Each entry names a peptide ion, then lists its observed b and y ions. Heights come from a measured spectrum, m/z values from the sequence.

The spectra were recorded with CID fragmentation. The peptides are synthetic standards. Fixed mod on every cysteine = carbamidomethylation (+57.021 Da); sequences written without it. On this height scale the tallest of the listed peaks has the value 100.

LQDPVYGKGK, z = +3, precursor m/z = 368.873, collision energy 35
147.113 ... 1 [y1];
204.134 ... 1 [y2];
242.150 ... 26 [b2];
276.661 ... 16 [y5++];
326.195 ... 3 [y6++];
332.229 ... 2 [y3];
357.177 ... 35 [b3];
374.721 ... 38 [y7++];
389.251 ... 17 [y4];
432.235 ... 100 [y8++];
454.230 ... 18 [b4];
479.753 ... 2 [b9++];
496.264 ... 24 [y9++];
552.314 ... 45 [y5];
553.298 ... 24 [b5];
651.382 ... 2 [y6];
748.435 ... 2 [y7]

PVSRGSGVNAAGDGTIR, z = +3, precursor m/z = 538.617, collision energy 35
175.119 ... 1 [y1];
197.128 ... 3 [b2];
284.160 ... 2 [b3];
288.203 ... 3 [y2];
309.664 ... 1 [y6++];
321.172 ... 4 [b7++];
345.182 ... 6 [y7++];
370.706 ... 7 [b8++];
380.701 ... 3 [y8++];
389.251 ... 4 [y3];
427.728 ... 36 [b9++];
437.723 ... 10 [y9++];
440.262 ... 9 [b4];
446.272 ... 20 [y4];
463.246 ... 61 [b10++];
487.257 ... 6 [y10++];
497.283 ... 2 [b5];
498.765 ... 57 [b11++];
515.767 ... 4 [y11++];
527.275 ... 25 [b12++];
561.299 ... 14 [y5];
584.315 ... 3 [b6];
584.789 ... 19 [b13++];
613.300 ... 3 [b14++];
618.321 ... 100 [y6];
641.337 ... 3 [b7];
663.823 ... 3 [b15++];
665.845 ... 2 [y14++];
689.358 ... 50 [y7];
709.361 ... 17 [y15++];
720.365 ... 3 [b16++];
740.405 ... 22 [b8];
758.895 ... 6 [y16++];
760.395 ... 12 [y8];
854.448 ... 7 [b9];
874.438 ... 4 [y9];
925.485 ... 3 [b10]

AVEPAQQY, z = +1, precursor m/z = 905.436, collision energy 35
438.198 ... 2 [y3];
509.235 ... 1 [y4];
596.304 ... 12 [b6];
606.288 ... 100 [y5];
724.362 ... 33 [b7];
735.331 ... 14 [y6]

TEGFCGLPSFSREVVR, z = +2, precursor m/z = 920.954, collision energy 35
373.256 ... 5 [y3];
435.187 ... 1 [b4];
502.298 ... 3 [y4];
538.796 ... 6 [y9++];
595.218 ... 2 [b5];
623.849 ... 5 [y11++];
703.864 ... 5 [y12++];
745.432 ... 2 [y6];
765.324 ... 2 [b7];
777.398 ... 4 [y13++];
784.364 ... 1 [b14++];
805.909 ... 100 [y14++];
862.376 ... 2 [b8];
870.430 ... 3 [y15++];
892.500 ... 8 [y7];
1076.585 ... 7 [y9];
1246.690 ... 2 [y11];
1339.610 ... 2 [b12];
1406.721 ... 1 [y12];
1468.653 ... 7 [b13];
1567.721 ... 3 [b14];
1666.789 ... 13 [b15]

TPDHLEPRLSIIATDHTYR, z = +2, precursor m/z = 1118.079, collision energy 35
576.289 ... 24 [y4];
693.320 ... 4 [b6];
771.923 ... 13 [y13++];
961.516 ... 100 [y16++];
1019.029 ... 33 [y17++];
1031.024 ... 1 [b18++];
1059.558 ... 2 [b9];
1067.556 ... 1 [y18++];
1289.685 ... 1 [y11];
1542.839 ... 8 [y13];
1659.870 ... 18 [b15]

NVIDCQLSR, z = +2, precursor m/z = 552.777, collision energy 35
175.119 ... 1 [y1];
214.119 ... 20 [b2];
262.151 ... 9 [y2];
327.203 ... 15 [b3];
375.235 ... 5 [y3];
442.230 ... 4 [b4];
446.221 ... 15 [y7++];
495.755 ... 4 [y8++];
503.294 ... 3 [y4];
602.260 ... 2 [b5];
663.324 ... 9 [y5];
730.319 ... 2 [b6];
778.351 ... 45 [y6];
843.403 ... 8 [b7];
891.435 ... 100 [y7];
930.435 ... 3 [b8]

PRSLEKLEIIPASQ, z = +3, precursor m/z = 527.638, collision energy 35
234.108 ... 7 [y2];
402.198 ... 23 [y4];
412.753 ... 2 [b7++];
477.274 ... 3 [b8++];
533.816 ... 2 [b9++];
583.320 ... 2 [b5];
590.358 ... 64 [b10++];
638.885 ... 3 [b11++];
674.403 ... 36 [b12++];
711.415 ... 1 [b6];
717.919 ... 100 [b13++]

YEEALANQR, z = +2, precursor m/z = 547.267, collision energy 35
175.119 ... 3 [y1];
293.113 ... 47 [b2];
301.174 ... 1 [y5++];
303.178 ... 7 [y2];
401.214 ... 7 [y7++];
417.220 ... 47 [y3];
422.156 ... 27 [b3];
465.736 ... 7 [y8++];
488.258 ... 100 [y4];
493.193 ... 45 [b4];
601.342 ... 41 [y5];
606.277 ... 38 [b5];
672.379 ... 35 [y6];
677.314 ... 24 [b6];
791.357 ... 2 [b7];
801.421 ... 81 [y7];
919.416 ... 3 [b8];
930.464 ... 2 [y8]